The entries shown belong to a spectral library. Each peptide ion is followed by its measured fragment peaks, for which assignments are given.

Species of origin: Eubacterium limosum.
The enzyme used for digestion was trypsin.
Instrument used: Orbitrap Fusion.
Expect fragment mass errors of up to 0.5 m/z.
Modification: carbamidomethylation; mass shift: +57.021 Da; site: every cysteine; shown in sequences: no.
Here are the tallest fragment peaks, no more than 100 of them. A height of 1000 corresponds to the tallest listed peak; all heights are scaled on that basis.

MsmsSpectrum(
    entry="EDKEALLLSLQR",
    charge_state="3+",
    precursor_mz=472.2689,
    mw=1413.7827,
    peak_mz=np.array([157.13, 173.20, 175.18, 185.12, 201.21, 227.25, 252.23, 260.30, 286.22, 299.85, 303.19, 304.17, 308.74, 309.35, 314.14, 329.53, 334.72, 343.76, 356.44, 365.32, 371.21, 373.32, 380.33, 382.32, 385.27, 386.28, 391.19, 391.89, 399.61, 400.38, 402.15, 416.30, 417.30, 421.54, 434.66, 435.36, 436.96, 438.48, 442.13, 442.85, 443.75, 447.04, 447.89, 448.81, 450.40, 454.52, 456.87, 457.80, 460.54, 463.19, 463.96, 466.30, 482.22, 482.90, 485.25, 486.33, 488.29, 491.46, 500.44, 501.39, 503.27, 504.24, 505.27, 538.98, 540.13, 543.06, 547.98, 555.22, 556.98, 557.78, 559.33, 560.35, 598.33, 612.05, 616.39, 617.37, 618.40, 620.99, 630.35, 631.32, 668.29, 669.27, 670.40, 686.35, 687.31, 729.40, 741.37, 759.37, 760.36, 781.36, 782.35, 783.38, 797.44, 798.48, 799.38, 800.36, 894.46, 895.51, 912.44, 981.46]),
    intensity=np.array([79, 14, 35, 111, 24, 17, 73, 13, 14, 47, 236, 33, 246, 53, 41, 13, 18, 24, 51, 125, 24, 20, 34, 13, 36, 65, 135, 55, 19, 224, 14, 272, 49, 16, 18, 14, 56, 13, 20, 79, 19, 14, 438, 31, 13, 19, 582, 47, 1000, 40, 19, 45, 22, 21, 26, 47, 24, 201, 200, 16, 816, 216, 30, 108, 23, 24, 175, 33, 77, 16, 52, 19, 26, 22, 296, 101, 15, 75, 136, 44, 139, 64, 13, 89, 26, 34, 16, 357, 142, 212, 104, 22, 22, 14, 151, 68, 29, 22, 19, 20]),
    label=["y1-H2O", "", "y1", "", "", "", "", "", "", "", "y2", "", "y5^2+", "", "", "", "", "b6^2+", "", "y6^2+", "", "b3", "", "", "", "", "b7-H2O^2+ or y10^3+", "", "", "b7^2+", "", "y3", "y3 iso1", "", "", "", "", "", "", "", "", "", "b8-H2O^2+", "", "", "", "b8^2+", "", "", "", "", "", "", "", "", "", "", "b9-H2O^2+", "b9^2+", "", "y4", "y4 iso1", "", "", "", "", "b10-H2O^2+", "b5-H2O", "b10^2+", "", "", "", "y5-H2O", "", "y5", "y5 iso1", "", "b11^2+", "", "", "b6-H2O", "", "", "b6", "b6 iso1", "y6", "", "", "", "b7-H2O", "b7-H2O iso1", "", "", "", "b7", "b7 iso1", "b8-H2O", "", "", ""]
)
Estimated confidence: confident

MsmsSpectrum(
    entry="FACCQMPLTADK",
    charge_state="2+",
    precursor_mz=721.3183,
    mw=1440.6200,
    peak_mz=np.array([245.26, 293.70, 298.42, 333.12, 338.33, 359.05, 363.37, 379.22, 459.29, 461.23, 483.25, 509.15, 539.45, 564.15, 567.61, 583.38, 584.67, 591.07, 592.04, 598.30, 602.40, 604.14, 608.48, 609.92, 612.54, 613.41, 615.56, 622.45, 627.30, 628.35, 630.00, 642.27, 643.73, 644.58, 645.43, 647.83, 650.28, 651.30, 656.26, 658.41, 659.49, 664.49, 668.58, 672.82, 680.02, 684.55, 686.03, 687.64, 688.39, 690.37, 694.31, 697.45, 698.94, 699.86, 703.50, 704.75, 705.93, 708.68, 712.06, 713.33, 714.88, 715.78, 734.89, 736.22, 744.68, 775.56, 776.59, 782.27, 798.49, 799.75, 819.17, 825.81, 845.92, 848.58, 854.99, 856.62, 861.48, 865.07, 867.44, 875.42, 898.15, 899.61, 903.52, 928.59, 954.47, 958.01, 959.21, 982.85, 999.94, 1008.30, 1045.51, 1050.57, 1063.61, 1064.45, 1076.82, 1091.54, 1179.64, 1181.02, 1183.46, 1315.72]),
    intensity=np.array([45, 48, 49, 131, 48, 61, 53, 170, 73, 74, 99, 54, 47, 63, 64, 45, 189, 63, 73, 114, 74, 114, 104, 144, 1000, 187, 64, 106, 63, 154, 74, 83, 78, 513, 250, 105, 52, 146, 85, 82, 49, 58, 447, 74, 117, 62, 713, 153, 49, 92, 48, 88, 66, 183, 330, 201, 120, 170, 507, 135, 99, 89, 77, 53, 48, 225, 48, 52, 101, 215, 113, 107, 78, 129, 63, 61, 157, 103, 64, 46, 71, 47, 116, 98, 99, 99, 130, 83, 75, 46, 47, 117, 143, 85, 47, 60, 53, 72, 50, 93]),
    label=["y2-NH3", "", "", "y3", "", "", "", "b3", "", "", "", "", "b4", "", "", "", "", "", "", "", "", "", "", "", "y10^2+", "", "", "", "", "", "", "", "", "y6", "y6 iso1", "y11^2+", "b5-NH3", "", "", "", "", "", "", "", "", "", "", "", "", "", "", "", "", "", "", "", "", "", "p-H2O^2+", "", "", "", "", "", "", "y7", "y7 iso1", "", "b6", "", "", "", "", "", "", "", "", "", "a7", "", "", "", "y8", "", "", "", "", "", "", "", "y9-H2O", "", "y9", "y9 iso1", "", "b9-H2O", "", "", "", ""]
)
Estimated confidence: confident

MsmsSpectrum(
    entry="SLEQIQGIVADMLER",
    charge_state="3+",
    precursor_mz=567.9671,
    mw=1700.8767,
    peak_mz=np.array([175.19, 201.01, 260.39, 286.28, 304.14, 305.23, 332.15, 367.74, 384.17, 395.09, 397.84, 406.08, 408.38, 417.22, 418.07, 421.30, 422.18, 426.62, 434.23, 435.34, 436.10, 456.31, 458.16, 464.25, 470.72, 473.75, 476.17, 484.91, 485.81, 497.70, 502.53, 506.75, 511.13, 512.01, 516.15, 519.14, 520.35, 521.15, 523.16, 532.23, 540.72, 548.29, 549.11, 549.96, 554.23, 555.83, 557.57, 558.69, 560.20, 571.35, 577.83, 613.37, 622.92, 629.67, 632.92, 643.43, 644.25, 645.62, 646.32, 650.54, 663.24, 664.24, 665.14, 675.80, 686.41, 687.46, 691.87, 699.55, 700.26, 701.12, 716.32, 717.35, 734.30, 735.38, 736.37, 738.06, 751.51, 752.12, 753.84, 755.56, 756.41, 757.33, 764.20, 764.94, 810.68, 811.64, 815.40, 816.34, 833.46, 834.44, 835.40, 851.34, 869.38, 870.41, 871.46, 875.97, 935.16, 968.53, 1004.42, 1154.67]),
    intensity=np.array([75, 53, 34, 39, 314, 30, 26, 134, 29, 25, 23, 42, 56, 440, 80, 166, 21, 22, 25, 546, 25, 47, 67, 47, 65, 27, 27, 1000, 108, 22, 136, 26, 27, 46, 25, 37, 725, 274, 22, 56, 60, 200, 48, 23, 23, 22, 65, 54, 35, 47, 63, 55, 154, 22, 27, 225, 33, 38, 21, 62, 522, 161, 43, 23, 45, 34, 44, 378, 327, 50, 71, 24, 613, 172, 46, 24, 125, 47, 81, 26, 100, 83, 97, 24, 104, 32, 41, 21, 376, 156, 33, 30, 365, 164, 56, 69, 23, 77, 25, 102]),
    label=["y1", "b2", "", "", "y2", "", "", "y6^2+", "", "", "", "", "", "y3", "y3 iso1", "", "", "", "", "b8^2+", "", "", "b4", "", "", "y8^2+", "", "b9^2+", "", "", "y9^2+", "", "", "", "", "", "b10^2+", "", "", "", "", "y4", "y4 iso1", "", "b5-NH3", "", "", "", "", "b5", "b11^2+", "", "y11^2+", "", "", "b12^2+", "", "", "y5-NH3", "", "y5", "y5 iso1", "", "", "", "", "", "", "b13^2+", "", "y6-H2O", "", "y6", "y6 iso1", "", "", "y13^2+", "", "", "", "b7", "", "b14^2+", "", "", "", "", "", "y7", "y7 iso1", "", "", "b8", "b8 iso1", "", "", "", "b9", "", "b11"]
)
Estimated confidence: confident

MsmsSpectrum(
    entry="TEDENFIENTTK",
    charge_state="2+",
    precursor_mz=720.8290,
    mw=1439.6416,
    peak_mz=np.array([231.19, 315.48, 346.19, 426.03, 463.25, 472.36, 474.00, 475.13, 508.21, 536.30, 543.17, 551.03, 553.92, 570.03, 572.16, 574.33, 578.20, 588.36, 589.35, 592.31, 593.30, 614.60, 617.52, 619.38, 634.95, 645.63, 648.43, 649.89, 651.08, 659.85, 661.17, 662.26, 666.82, 668.13, 668.84, 671.37, 680.31, 681.31, 684.95, 686.35, 687.29, 688.35, 689.72, 690.88, 693.70, 694.76, 695.49, 696.36, 698.36, 699.49, 700.28, 701.81, 703.10, 703.90, 705.39, 706.49, 708.66, 710.25, 711.53, 712.17, 712.87, 732.34, 735.96, 807.68, 824.58, 825.56, 831.11, 832.34, 833.14, 849.27, 850.49, 852.46, 853.41, 912.32, 923.29, 935.40, 956.11, 966.40, 967.47, 969.48, 970.47, 978.51, 979.32, 989.58, 1040.51, 1084.30, 1092.44, 1095.52, 1123.49, 1147.32, 1152.44, 1169.68, 1170.52, 1177.16, 1193.32, 1196.47, 1210.46, 1211.47, 1213.50, 1295.00]),
    intensity=np.array([69, 81, 97, 66, 255, 188, 68, 122, 78, 70, 84, 96, 106, 84, 174, 68, 69, 111, 128, 664, 155, 68, 168, 92, 287, 81, 72, 99, 95, 73, 74, 89, 79, 546, 824, 105, 112, 600, 77, 638, 86, 108, 161, 125, 196, 308, 112, 106, 175, 232, 334, 101, 345, 193, 891, 197, 71, 76, 1000, 672, 410, 160, 105, 66, 122, 127, 130, 170, 68, 136, 67, 271, 153, 105, 66, 79, 68, 416, 110, 216, 208, 108, 82, 123, 217, 72, 70, 143, 65, 69, 81, 86, 78, 66, 107, 80, 651, 349, 94, 126]),
    label=["", "", "b3", "", "y4", "", "", "b4", "", "", "", "", "", "", "b5-NH3", "y5-H2O", "", "", "b5", "y5", "y5 iso1", "", "", "", "", "", "", "", "", "", "", "", "", "", "", "", "", "", "", "", "", "y6-NH3", "", "", "", "", "", "", "", "", "", "", "", "", "y6", "y6 iso1", "", "", "p-H2O^2+", "", "", "", "", "", "", "", "", "b7-NH3", "b7-NH3 iso1", "b7", "", "y7", "y7 iso1", "", "", "", "", "y8", "y8 iso1", "", "", "b8", "b8 iso1", "", "", "", "b9", "y9", "", "", "", "", "", "", "", "", "y10", "y10 iso1", "", ""]
)
Estimated confidence: confident

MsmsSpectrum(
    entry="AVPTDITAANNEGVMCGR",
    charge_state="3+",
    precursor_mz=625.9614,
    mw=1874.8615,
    peak_mz=np.array([217.26, 245.06, 246.23, 249.21, 262.20, 277.22, 392.32, 434.54, 471.22, 502.50, 503.47, 507.14, 510.36, 514.42, 517.08, 518.91, 523.15, 524.14, 525.06, 526.46, 534.67, 547.13, 554.55, 555.69, 558.46, 559.69, 563.84, 568.64, 569.57, 571.00, 572.61, 573.35, 574.37, 584.31, 585.72, 589.73, 590.83, 592.38, 597.38, 598.36, 599.25, 600.01, 601.34, 604.14, 606.20, 607.63, 608.32, 609.23, 610.64, 611.64, 614.40, 615.04, 616.39, 617.44, 640.54, 641.37, 649.57, 661.86, 663.41, 668.80, 670.66, 674.41, 677.62, 678.40, 679.31, 680.30, 696.69, 705.52, 706.50, 727.85, 743.34, 749.89, 751.33, 766.39, 769.56, 792.54, 793.29, 800.67, 801.47, 802.52, 840.56, 844.81, 845.79, 853.65, 854.54, 882.97, 888.46, 889.52, 890.50, 891.45, 892.42, 911.74, 934.61, 1003.63, 1004.62, 1005.56, 1006.71, 1020.47, 1104.62, 1255.69]),
    intensity=np.array([21, 26, 18, 105, 38, 66, 43, 22, 27, 68, 53, 19, 33, 55, 34, 41, 161, 68, 19, 25, 28, 35, 70, 39, 21, 26, 218, 79, 349, 37, 30, 30, 32, 22, 20, 81, 126, 43, 124, 31, 57, 60, 34, 23, 75, 54, 34, 34, 27, 42, 39, 25, 152, 56, 188, 19, 17, 24, 22, 20, 35, 22, 101, 18, 87, 28, 18, 28, 30, 128, 26, 20, 18, 18, 22, 70, 21, 22, 1000, 45, 41, 23, 32, 343, 77, 141, 51, 43, 80, 59, 25, 17, 19, 77, 48, 105, 25, 18, 25, 18]),
    label=["", "", "", "", "", "", "y3", "", "", "", "", "", "", "", "", "y9^2+", "y4", "y4 iso1", "", "", "", "", "", "", "", "", "", "", "", "", "", "", "", "", "", "y11^2+", "", "", "b6", "b6 iso1", "", "", "", "", "", "", "", "", "", "", "", "", "", "", "y12^2+", "", "", "", "", "", "", "", "b14^2+", "", "y6", "", "", "", "", "", "", "", "", "", "b8", "", "", "", "", "", "b9", "", "", "y16^2+", "", "", "", "", "", "", "", "", "", "", "", "", "", "", "", ""]
)
Estimated confidence: confident